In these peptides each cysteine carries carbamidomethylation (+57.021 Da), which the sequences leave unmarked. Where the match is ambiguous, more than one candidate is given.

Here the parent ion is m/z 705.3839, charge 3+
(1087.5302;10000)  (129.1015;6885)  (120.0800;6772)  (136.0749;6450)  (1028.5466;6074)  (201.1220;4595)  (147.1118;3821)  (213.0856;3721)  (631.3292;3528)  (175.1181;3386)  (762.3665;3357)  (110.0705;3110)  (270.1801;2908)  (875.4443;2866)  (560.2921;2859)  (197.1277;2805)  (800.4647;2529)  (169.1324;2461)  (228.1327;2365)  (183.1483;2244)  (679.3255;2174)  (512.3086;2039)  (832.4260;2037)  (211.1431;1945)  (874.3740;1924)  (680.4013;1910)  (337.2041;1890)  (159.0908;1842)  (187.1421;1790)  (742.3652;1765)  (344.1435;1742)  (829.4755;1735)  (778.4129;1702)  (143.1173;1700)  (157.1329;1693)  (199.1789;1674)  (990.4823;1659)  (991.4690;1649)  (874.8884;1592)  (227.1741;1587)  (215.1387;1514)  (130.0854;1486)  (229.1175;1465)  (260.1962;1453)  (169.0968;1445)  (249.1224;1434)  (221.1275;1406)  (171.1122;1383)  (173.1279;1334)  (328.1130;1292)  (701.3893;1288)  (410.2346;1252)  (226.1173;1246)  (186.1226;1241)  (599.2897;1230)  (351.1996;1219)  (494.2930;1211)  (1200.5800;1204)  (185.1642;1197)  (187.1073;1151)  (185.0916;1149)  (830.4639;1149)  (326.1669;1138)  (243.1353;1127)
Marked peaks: 136.0749: immonium Y, 159.0908: immonium W, 175.1181: y1, 326.1669: int PDL, 351.1996: b6^2+, 410.2346: int NPVV, 560.2921: y5, 599.2897: y11-H2O^2+, 631.3292: y6, 701.3893: b6, 762.3665: y7, 800.4647: b7, 875.4443: y8, 990.4823: y9, 1087.5302: y10
Interpretation: VYKNPVVVQPDLMAGWAAR
Probability: 90%
Other candidates: nothing close
Modifications: none
Calculated monoisotopic mass: 2113.1143 Da
Precursor mass error: +7.4 ppm
Cleavages seen: 9 of 18

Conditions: Experimental condition: organism: human gut metagenome; material: feces (ex vivo cultured gut microbiota). The protease here was trypsin. Fragmentation: HCD; instrument: Orbitrap Exploris 480.